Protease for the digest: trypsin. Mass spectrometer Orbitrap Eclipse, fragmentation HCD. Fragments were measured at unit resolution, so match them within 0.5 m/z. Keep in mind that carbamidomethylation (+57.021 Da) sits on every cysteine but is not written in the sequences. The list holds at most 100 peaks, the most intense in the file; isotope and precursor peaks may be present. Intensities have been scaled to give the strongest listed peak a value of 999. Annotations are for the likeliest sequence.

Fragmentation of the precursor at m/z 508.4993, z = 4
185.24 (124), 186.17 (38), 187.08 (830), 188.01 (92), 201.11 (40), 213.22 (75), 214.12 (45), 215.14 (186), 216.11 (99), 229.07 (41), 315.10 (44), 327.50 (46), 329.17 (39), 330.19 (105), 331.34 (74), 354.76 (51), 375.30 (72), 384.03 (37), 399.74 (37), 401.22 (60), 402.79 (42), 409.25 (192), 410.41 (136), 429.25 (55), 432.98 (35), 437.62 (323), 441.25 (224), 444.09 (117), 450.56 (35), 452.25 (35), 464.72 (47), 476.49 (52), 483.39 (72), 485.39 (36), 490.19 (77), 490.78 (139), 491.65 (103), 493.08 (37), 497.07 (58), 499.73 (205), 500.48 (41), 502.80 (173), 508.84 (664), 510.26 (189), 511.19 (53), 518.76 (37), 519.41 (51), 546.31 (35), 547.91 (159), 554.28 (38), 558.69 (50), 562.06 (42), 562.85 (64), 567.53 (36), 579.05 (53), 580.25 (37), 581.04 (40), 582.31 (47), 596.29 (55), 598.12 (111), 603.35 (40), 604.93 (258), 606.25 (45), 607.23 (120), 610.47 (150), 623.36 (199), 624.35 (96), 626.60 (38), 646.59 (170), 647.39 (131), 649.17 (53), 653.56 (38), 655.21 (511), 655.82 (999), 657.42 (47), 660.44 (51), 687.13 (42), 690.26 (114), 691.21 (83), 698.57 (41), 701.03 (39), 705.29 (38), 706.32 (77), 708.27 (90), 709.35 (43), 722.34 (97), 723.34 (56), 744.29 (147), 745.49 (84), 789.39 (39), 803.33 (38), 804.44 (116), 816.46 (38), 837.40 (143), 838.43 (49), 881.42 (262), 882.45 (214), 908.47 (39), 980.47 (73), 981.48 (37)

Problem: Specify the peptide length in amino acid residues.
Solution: It contains 18 residues.

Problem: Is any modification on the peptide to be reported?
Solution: Negative.

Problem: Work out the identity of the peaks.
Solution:
y3 +PHR 409.25
y5 +LT 623.36
y6 +V 722.34
y7 +C 882.45
y11^2 598.12
b3 +SRA 315.10
b4 +E 444.09
b5 +Y 607.23
b6 +T 708.27
b7 +E 837.40
b8 +A 908.47
b12^2 655.21
b6-H2O 690.26
y5 13C 624.35
b6 13C 709.35
y6 13C 723.34
b7 13C 838.43

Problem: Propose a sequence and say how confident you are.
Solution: SRAEYTEASGPCVLTPHR, 0.99

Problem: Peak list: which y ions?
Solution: y3, y5, y6, y7 and y11.